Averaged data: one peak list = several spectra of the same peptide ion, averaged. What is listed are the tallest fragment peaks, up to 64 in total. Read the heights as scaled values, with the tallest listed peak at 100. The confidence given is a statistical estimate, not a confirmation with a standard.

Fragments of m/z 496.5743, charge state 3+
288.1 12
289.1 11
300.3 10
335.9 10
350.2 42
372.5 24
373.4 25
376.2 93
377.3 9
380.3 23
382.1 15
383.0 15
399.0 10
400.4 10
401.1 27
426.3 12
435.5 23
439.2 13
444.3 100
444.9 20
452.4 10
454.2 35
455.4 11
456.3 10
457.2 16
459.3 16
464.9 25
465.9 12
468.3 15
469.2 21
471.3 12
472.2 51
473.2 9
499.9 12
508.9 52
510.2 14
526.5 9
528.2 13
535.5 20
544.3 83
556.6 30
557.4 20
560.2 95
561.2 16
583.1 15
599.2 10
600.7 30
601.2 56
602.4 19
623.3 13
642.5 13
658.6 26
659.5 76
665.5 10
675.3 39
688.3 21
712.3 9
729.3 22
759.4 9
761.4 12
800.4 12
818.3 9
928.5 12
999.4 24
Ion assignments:
y2 +NR 289.1
y3 +S 376.2
y5 +AL 560.2
y6 +Q 688.3
y7 +A 759.4
y7++ 380.3
y8++ +Q 444.3
y9++ +E 508.9
y10++ +A 544.3
b3 +GDD 288.1
b4 +L 401.1
b5 +A 472.2
b6 +E 601.2
b7 +Q 729.3
b8 +A 800.4
b9++ +Q 464.9
b10 +A 999.4
b11++ +L 556.6
b5-H2O 454.2
y11++ or b12++ 600.7
y3 M+1 377.3
b5-H2O M+1 455.4
b5 M+1 473.2
y5 M+1 561.2
Best match: GDDLAEQAQALSNR
ID confidence: almost certain, 99%
Formula: C59H98N20O25
Monoisotopic mass: 1486.7012 Da
Intensity explained: 55%
Protein: Esterase FrsA (frsA, P04335)
Stretches of unproven order: G1-D3, N13-R14

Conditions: The sample was sourced from Escherichia coli. The fragments were produced by CID. Fragment masses are of low resolution, good to about 0.5 m/z.